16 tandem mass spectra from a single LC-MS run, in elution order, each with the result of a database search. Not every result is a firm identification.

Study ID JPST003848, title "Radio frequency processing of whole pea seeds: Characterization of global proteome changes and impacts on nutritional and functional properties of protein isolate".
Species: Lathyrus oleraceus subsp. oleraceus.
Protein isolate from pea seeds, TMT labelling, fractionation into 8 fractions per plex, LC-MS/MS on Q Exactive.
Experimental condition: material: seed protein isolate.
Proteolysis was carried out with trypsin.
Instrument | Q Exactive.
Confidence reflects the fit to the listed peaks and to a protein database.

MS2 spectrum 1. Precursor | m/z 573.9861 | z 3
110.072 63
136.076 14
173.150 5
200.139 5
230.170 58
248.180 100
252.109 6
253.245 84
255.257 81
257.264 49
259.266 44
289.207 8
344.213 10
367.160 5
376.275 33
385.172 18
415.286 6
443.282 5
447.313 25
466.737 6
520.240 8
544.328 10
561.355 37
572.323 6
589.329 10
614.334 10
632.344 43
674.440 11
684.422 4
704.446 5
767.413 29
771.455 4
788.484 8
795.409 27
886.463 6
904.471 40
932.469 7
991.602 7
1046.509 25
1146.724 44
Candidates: {"[TMT6plex]-SSIS[Formyl]YHNINAK[TMT6plex]": 0.30, "[TMT6plex]-S[Formyl]SISYHNINAK[TMT6plex]": 0.30, "[TMT6plex]-SS[Formyl]ISYHNINAK[TMT6plex]": 0.30}
Explained peaks for the leading candidate: 110.072: immonium H, 136.076: immonium Y, 230.170: intact tag, 289.207: a1, 376.275: y1, 447.313: y2, 466.737: b6++, 544.328: y3-NH3, 561.355: y3, 614.334: b4-H2O, 632.344: b4, 674.440: y4, 767.413: a5, 771.455: y5-NH3, 788.484: y5, 795.409: b5, 904.471: a6, 932.469: b6, 1046.509: b7

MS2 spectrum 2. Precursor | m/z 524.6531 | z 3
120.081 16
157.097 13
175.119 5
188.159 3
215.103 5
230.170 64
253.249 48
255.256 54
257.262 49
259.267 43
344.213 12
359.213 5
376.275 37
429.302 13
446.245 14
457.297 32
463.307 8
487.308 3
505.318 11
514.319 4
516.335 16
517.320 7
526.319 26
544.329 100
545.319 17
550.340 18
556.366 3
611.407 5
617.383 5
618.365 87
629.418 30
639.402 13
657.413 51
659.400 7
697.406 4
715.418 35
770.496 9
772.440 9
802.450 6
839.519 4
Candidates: {"[TMT6plex]-GGLSIISPP[Oxidation]EK[TMT6plex]": 0.75}
Explained peaks: 230.170: intact tag, 344.213: b2, 376.275: y1, 429.302: a3, 457.297: b3, 487.308: y2-H2O, 505.318: y2, 516.335: a4, 526.319: b4-H2O, 544.329: b4, 618.365: y3, 629.418: a5, 639.402: b5-H2O, 657.413: b5, 697.406: y4-H2O, 715.418: y4, 770.496: b6, 802.450: y5, 839.519: b7-H2O

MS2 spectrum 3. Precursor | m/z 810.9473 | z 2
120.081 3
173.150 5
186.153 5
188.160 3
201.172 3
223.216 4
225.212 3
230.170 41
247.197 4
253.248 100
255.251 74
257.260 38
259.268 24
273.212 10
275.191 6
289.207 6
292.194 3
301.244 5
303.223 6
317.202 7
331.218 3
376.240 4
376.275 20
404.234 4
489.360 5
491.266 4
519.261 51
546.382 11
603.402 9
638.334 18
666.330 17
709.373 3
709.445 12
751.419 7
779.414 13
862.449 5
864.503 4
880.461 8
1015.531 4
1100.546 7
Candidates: {"[TMT6plex]-SSDFLMYGIK[TMT6plex] via the M+2 peak": 0.85}
Explained peaks: 120.081: immonium F, 230.170: intact tag, 289.207: a1, 317.202: b1, 376.240: a2, 376.275: y1, 404.234: b2, 489.360: y2, 491.266: a3, 519.261: b3, 546.382: y3, 638.334: a4, 666.330: b4, 709.445: y4, 751.419: a5, 779.414: b5

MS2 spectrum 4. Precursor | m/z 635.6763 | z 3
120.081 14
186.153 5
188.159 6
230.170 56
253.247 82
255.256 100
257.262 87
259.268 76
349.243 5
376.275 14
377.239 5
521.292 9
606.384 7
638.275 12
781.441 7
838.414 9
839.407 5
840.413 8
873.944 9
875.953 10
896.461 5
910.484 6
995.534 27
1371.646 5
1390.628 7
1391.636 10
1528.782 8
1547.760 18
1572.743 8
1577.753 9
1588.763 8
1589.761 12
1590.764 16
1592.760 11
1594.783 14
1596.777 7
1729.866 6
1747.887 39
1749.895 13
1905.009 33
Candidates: {"[TMT6plex]-FGSLFEVGPSQEK[TMT6plex] with a sodium ion in place of a proton (+21.982 Da) (unlocalised)": 0.40}
Explained peaks: 120.081: immonium F, 230.170: intact tag, 349.243: a1, 376.275: y1, 377.239: b1, 521.292: b3, 781.441: b5, 896.461: y6, 910.484: b6, 995.534: y7, 1528.782: y12, 1905.009: precursor

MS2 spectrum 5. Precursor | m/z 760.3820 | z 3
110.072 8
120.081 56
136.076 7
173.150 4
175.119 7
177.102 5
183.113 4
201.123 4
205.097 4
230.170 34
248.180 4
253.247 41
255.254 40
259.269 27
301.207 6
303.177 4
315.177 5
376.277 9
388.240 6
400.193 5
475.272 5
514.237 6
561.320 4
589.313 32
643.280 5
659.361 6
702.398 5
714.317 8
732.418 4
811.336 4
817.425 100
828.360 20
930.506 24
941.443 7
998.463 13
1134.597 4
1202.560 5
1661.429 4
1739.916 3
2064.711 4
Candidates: {"[TMT6plex]-ASSNLDLFGFGINAENN[Ammonia-loss]QR": 0.45, "[TMT6plex]-ASSNLDLFGFGINAEN[Ammonia-loss]NQR": 0.25}
Explained peaks for the leading candidate: 120.081: immonium F, 175.119: y1, 177.102: internal-FG-CO, 205.097: internal-FG, 230.170: intact tag, 301.207: b1, 303.177: y2, 388.240: b2, 400.193: y3, 475.272: b3, 514.237: y4, 561.320: a4, 589.313: b4, 643.280: y5, 702.398: b5, 714.317: y6, 811.336: y7-NH3, 817.425: b6, 828.360: y7, 930.506: b7, 941.443: y8, 998.463: y9, 1134.597: b9, 1202.560: y11

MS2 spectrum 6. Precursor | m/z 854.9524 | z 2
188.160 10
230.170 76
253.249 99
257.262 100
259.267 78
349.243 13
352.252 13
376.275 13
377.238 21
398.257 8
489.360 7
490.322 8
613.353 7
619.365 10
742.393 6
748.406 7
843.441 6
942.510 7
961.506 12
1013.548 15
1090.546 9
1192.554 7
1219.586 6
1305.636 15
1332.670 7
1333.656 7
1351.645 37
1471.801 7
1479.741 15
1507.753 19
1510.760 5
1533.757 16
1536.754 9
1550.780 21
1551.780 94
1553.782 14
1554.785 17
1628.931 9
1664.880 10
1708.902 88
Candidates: no reliable match

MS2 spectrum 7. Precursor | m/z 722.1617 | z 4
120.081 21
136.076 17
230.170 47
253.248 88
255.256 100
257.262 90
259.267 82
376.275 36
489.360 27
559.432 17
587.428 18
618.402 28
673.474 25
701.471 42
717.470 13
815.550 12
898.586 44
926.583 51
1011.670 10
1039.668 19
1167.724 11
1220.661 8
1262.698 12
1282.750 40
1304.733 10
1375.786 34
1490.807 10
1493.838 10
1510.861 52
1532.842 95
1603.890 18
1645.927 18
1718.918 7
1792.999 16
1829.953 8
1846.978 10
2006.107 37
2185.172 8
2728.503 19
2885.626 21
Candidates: {"[TMT6plex]-K[TMT6plex]NPQLQDLDIFVNYVEIK[TMT6plex] and a sodium ion in place of a proton (+21.982 Da), position not fixed by the fragments": 0.90}
Explained peaks: 120.081: immonium F, 136.076: immonium Y, 230.170: intact tag, 376.275: y1, 489.360: y2, 559.432: a1, 587.428: b1, 618.402: y3, 673.474: a2, 701.471: b2, 717.470: y4, 898.586: a4, 926.583: b4, 1011.670: a5, 1039.668: b5, 1167.724: b6, 1282.750: b7, 1490.807: y10, 1532.842: b9, 1603.890: y11, 1645.927: b10, 1718.918: y12, 1792.999: b11, 1829.953: y13-NH3, 1846.978: y13, 2006.107: b13, 2185.172: y16, 2885.626: precursor

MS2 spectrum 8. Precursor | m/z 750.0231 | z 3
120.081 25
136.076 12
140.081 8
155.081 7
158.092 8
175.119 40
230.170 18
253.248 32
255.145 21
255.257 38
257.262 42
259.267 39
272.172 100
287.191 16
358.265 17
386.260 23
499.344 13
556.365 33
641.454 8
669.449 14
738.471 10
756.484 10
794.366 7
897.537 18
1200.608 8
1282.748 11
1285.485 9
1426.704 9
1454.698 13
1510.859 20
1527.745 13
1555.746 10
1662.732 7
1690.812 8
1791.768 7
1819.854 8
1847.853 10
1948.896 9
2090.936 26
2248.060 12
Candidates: {"[TMT6plex]-GVLGLSFPGC[Methylthio]PETYEEPR + a sodium ion in place of a proton (+21.982 Da) (site open)": 0.40}
Explained peaks: 120.081: immonium F, 136.076: immonium Y, 155.081: internal-PG, 158.092: y1-NH3, 175.119: y1, 230.170: intact tag, 255.145: y2-NH3, 272.172: y2, 287.191: b1, 358.265: a2, 386.260: b2, 499.344: b3, 556.365: b4, 641.454: a5, 669.449: b5, 738.471: b6-H2O, 756.484: b6, 794.366: y6, 1426.704: a12, 1454.698: b12, 1527.745: a13, 1555.746: b13, 1819.854: a15, 1847.853: b15, 2248.060: precursor

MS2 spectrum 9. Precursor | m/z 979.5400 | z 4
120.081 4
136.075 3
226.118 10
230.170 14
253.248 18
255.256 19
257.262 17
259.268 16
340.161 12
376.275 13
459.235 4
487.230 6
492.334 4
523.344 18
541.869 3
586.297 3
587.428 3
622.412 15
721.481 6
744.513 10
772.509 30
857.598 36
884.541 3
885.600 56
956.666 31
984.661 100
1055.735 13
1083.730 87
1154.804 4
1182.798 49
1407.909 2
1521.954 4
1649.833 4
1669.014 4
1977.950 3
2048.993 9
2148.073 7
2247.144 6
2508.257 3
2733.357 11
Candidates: {"[TMT6plex]-K[TMT6plex]GQLVVVPQNFVVAEQAGEEEGLEYVVFK[TMT6plex] with a sodium ion in place of a proton (+21.982 Da) (unlocalised)": 0.90}
Explained peaks: 120.081: immonium F, 136.075: immonium Y, 226.118: internal-PQ, 230.170: intact tag, 340.161: internal-PQN, 376.275: y1, 487.230: internal-PQNF, 523.344: y2, 586.297: internal-PQNFV, 587.428: b1, 622.412: y3, 721.481: y4, 744.513: a3, 772.509: b3, 857.598: a4, 884.541: y5, 885.600: b4, 956.666: a5, 984.661: b5, 1055.735: a6, 1083.730: b6, 1154.804: a7, 1182.798: b7, 1407.909: b9, 1521.954: b10, 1649.833: y12, 1669.014: b11, 1977.950: y15, 2048.993: y16, 2148.073: y17, 2247.144: y18, 2508.257: y20, 2733.357: y22

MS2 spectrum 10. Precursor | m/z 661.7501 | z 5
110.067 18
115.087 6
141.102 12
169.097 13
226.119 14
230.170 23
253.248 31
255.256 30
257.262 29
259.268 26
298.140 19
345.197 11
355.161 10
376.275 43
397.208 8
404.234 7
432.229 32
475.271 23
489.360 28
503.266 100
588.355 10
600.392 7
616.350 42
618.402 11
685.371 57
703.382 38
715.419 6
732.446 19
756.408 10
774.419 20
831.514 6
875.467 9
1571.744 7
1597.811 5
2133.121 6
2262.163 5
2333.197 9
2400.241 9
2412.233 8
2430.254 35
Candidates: {"[TMT6plex]-DSAISATPAEVLGHVFGLSPQEVNELK[TMT6plex] and a calcium ion in place of two protons (+37.947 Da), position not fixed by the fragments": 0.90}
Explained peaks: 141.102: internal-PA-CO, 169.097: internal-PA, 226.119: internal-PQ, 230.170: intact tag, 298.140: internal-PAE, 345.197: b1, 376.275: y1, 397.208: internal-PAEV, 404.234: a2, 432.229: b2, 475.271: a3, 489.360: y2, 503.266: b3, 588.355: a4, 600.392: y3-H2O, 616.350: b4, 618.402: y3, 685.371: b5-H2O, 703.382: b5, 715.419: y4-NH3, 732.446: y4, 756.408: b6-H2O, 774.419: b6, 831.514: y5, 875.467: b7, 2133.121: y17, 2262.163: y18, 2333.197: y19, 2412.233: y20-H2O, 2430.254: y20

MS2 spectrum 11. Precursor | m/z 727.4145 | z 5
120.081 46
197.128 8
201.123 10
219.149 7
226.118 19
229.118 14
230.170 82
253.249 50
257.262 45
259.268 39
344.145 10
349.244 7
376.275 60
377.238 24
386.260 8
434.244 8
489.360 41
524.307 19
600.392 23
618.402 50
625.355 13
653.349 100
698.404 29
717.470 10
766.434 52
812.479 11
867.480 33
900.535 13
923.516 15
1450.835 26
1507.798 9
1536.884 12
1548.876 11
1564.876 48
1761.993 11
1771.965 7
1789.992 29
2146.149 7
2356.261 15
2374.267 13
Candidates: {"[TMT6plex]-FFEITPEK[TMT6plex]NPQLQDLDIFVNS[Dehydrated]VEIK[TMT6plex]": 0.80}
Explained peaks: 120.081: immonium F, 201.123: internal-DL-CO, 226.118: internal-PQ, 229.118: internal-DL, 230.170: intact tag, 344.145: internal-DLD, 349.244: a1, 376.275: y1, 377.238: b1, 489.360: y2, 524.307: b2, 600.392: y3-H2O, 618.402: y3, 625.355: a3, 653.349: b3, 698.404: internal-PEK[TMT6plex]N, 717.470: y4, 766.434: b4, 867.480: b5, 900.535: y6, 923.516: internal-PEK[TMT6plex]NPQ, 1450.835: b8, 1536.884: a9, 1564.876: b9, 1761.993: a11, 1771.965: b11-H2O, 1789.992: b11, 2146.149: b14, 2356.261: b16-H2O, 2374.267: b16

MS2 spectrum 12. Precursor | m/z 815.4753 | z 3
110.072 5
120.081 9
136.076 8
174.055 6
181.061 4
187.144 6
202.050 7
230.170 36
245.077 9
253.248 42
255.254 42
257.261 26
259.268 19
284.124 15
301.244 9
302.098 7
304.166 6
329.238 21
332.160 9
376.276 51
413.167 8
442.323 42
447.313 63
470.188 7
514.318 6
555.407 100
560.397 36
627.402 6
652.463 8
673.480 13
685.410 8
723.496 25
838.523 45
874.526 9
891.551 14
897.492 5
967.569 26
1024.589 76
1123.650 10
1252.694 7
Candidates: {"[TMT6plex]-VILPADEGVESTIW[Dioxidation]LLAK[TMT6plex]": 0.90}
Precursor mass error: +2.5 ppm
Explained peaks: 230.170: intact tag, 245.077: internal-DE, 284.124: internal-PAD, 301.244: a1, 302.098: internal-DEG, 304.166: internal-IW[Dioxidation]-CO, 329.238: b1, 332.160: internal-IW[Dioxidation], 376.276: y1, 413.167: internal-PADE, 442.323: b2, 447.313: y2, 470.188: internal-PADEG, 555.407: b3, 560.397: y3, 652.463: b4, 673.480: y4, 723.496: b5, 838.523: b6, 874.526: y5-NH3, 891.551: y5, 967.569: b7, 1024.589: b8, 1123.650: b9, 1252.694: b10

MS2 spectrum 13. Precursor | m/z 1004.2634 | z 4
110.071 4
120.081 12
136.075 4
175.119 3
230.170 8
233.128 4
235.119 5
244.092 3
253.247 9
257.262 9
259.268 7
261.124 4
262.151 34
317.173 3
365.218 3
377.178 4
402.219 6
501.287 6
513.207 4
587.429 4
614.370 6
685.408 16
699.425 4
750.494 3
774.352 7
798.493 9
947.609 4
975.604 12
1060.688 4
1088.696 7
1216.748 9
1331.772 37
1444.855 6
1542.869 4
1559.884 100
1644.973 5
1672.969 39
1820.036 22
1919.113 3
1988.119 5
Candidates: {"[+229.1629]-K[+229.1629]YPQLQDLDLFVSC[+45.9877]VEINEGALM[+15.9949]LPHYN[+0.9840]SR": 0.90}
Explained peaks: 110.071: immonium H, 120.081: immonium F, 136.075: immonium Y, 175.119: y1, 230.170: intact tag, 233.128: internal-YP-CO, 235.119: internal-PH, 244.092: internal-QD, 261.124: internal-YP, 262.151: y2, 377.178: y3, 513.207: internal-PHYN[+0.9840], 587.429: b1, 750.494: b2, 774.352: y6, 947.609: a4, 975.604: b4, 1060.688: a5, 1088.696: b5, 1216.748: b6, 1331.772: b7, 1444.855: b8, 1542.869: b9-NH3, 1559.884: b9, 1644.973: a10, 1672.969: b10, 1820.036: b11, 1919.113: b12, 1988.119: b13-H2O

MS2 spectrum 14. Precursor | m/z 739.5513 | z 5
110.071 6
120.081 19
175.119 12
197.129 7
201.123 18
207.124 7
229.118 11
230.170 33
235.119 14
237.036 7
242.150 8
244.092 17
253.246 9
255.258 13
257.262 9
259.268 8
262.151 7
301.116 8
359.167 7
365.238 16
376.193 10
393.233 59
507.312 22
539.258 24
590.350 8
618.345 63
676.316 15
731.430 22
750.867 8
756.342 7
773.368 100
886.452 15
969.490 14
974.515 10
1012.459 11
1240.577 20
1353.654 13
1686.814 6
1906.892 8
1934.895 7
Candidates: {"[TMT6plex]-YPQLQDLDLFVSC[Methylthio]VEINEGALM[Oxidation]LPHYNSR with a calcium ion in place of two protons (+37.947 Da); the site is not settled": 0.40}
Explained peaks: 110.071: immonium H, 120.081: immonium F, 175.119: y1, 201.123: internal-LD-CO, 207.124: internal-PH-CO, 229.118: internal-LD, 230.170: intact tag, 235.119: internal-PH, 237.036: internal-SC[+45.9877], 242.150: internal-QL, 244.092: internal-NE, 262.151: y2, 301.116: internal-NEG, 359.167: y3-NH3, 365.238: a1, 376.193: y3, 393.233: b1, 539.258: y4, 590.350: a3, 618.345: b3, 676.316: y5, 731.430: b4, 756.342: y6-NH3, 773.368: y6, 886.452: y7, 969.490: y8-CH4SO, 1012.459: b6, 1240.577: b8, 1353.654: b9, 1686.814: b12, 1906.892: a14, 1934.895: b14

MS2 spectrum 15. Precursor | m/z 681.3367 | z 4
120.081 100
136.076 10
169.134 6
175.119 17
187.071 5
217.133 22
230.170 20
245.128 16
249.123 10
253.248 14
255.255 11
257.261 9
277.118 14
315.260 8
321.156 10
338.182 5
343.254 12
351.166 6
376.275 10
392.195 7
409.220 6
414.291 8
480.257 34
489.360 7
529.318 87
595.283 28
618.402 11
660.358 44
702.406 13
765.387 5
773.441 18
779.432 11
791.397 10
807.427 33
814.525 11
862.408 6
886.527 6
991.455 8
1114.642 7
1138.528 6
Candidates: {"[TMT6plex]-IADMFPFFEGTVFEN[Ammonia-loss]GIDAAYR": 0.75}
Explained peaks: 120.081: immonium F, 136.076: immonium Y, 175.119: y1, 187.071: internal-AD, 217.133: internal-FP-CO, 230.170: intact tag, 245.128: internal-FP, 249.123: internal-FE-CO, 277.118: internal-FE, 315.260: a1, 321.156: y2-NH3, 338.182: y2, 343.254: b1, 392.195: y3-NH3, 409.220: y3, 414.291: b2, 480.257: y4, 529.318: b3, 595.283: y5, 660.358: b4, 765.387: y7, 779.432: a5, 807.427: b5, 862.408: y8, 991.455: y9

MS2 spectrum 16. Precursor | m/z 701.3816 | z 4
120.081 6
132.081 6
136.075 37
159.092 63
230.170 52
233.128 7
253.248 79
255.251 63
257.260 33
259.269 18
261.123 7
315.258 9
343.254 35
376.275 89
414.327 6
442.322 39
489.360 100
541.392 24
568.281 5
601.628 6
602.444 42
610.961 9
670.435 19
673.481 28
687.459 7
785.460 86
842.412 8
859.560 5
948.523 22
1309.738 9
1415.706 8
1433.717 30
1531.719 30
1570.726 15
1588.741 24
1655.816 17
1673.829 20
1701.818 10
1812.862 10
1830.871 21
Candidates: {"[TMT6plex]-LVVEDYPYAVDGLEIWAIIK[TMT6plex] plus a calcium ion in place of two protons (+37.947 Da), site not determined": 0.90}
Explained peaks: 136.075: immonium Y, 159.092: immonium W, 230.170: intact tag, 233.128: internal-YP-CO, 261.123: internal-YP, 315.258: a1, 343.254: b1, 376.275: y1, 414.327: a2, 442.322: b2, 489.360: y2, 541.392: b3, 602.444: y3, 670.435: b4, 673.481: y4, 785.460: b5, 859.560: y5, 948.523: b6, 1531.719: b11, 1570.726: b12-H2O, 1588.741: b12, 1673.829: a13, 1701.818: b13, 1812.862: b14-H2O, 1830.871: b14